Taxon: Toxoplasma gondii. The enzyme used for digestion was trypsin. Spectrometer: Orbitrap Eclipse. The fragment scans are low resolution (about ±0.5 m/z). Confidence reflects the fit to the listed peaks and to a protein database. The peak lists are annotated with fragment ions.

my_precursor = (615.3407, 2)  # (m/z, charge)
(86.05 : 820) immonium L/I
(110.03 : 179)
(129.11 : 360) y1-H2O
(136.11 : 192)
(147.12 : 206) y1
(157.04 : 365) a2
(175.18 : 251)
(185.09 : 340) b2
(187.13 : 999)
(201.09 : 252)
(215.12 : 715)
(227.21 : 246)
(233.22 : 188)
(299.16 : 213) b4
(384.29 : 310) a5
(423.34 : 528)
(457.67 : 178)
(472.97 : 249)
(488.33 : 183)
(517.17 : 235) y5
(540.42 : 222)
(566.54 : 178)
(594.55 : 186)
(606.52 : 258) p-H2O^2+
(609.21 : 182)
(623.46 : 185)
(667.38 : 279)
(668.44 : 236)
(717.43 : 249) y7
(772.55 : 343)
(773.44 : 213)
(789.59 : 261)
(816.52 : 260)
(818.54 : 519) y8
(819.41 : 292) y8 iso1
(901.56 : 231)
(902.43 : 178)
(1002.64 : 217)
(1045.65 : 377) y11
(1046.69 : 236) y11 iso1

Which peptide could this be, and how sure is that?
ALGGITEAAADIK (confidence 99%)

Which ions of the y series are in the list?
y1, y5, y7, y8 and y11.

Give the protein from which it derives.
Uncharacterized protein (TGME49_291650, S8G8L9), residues 295 to 307.

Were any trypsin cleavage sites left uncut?
None present.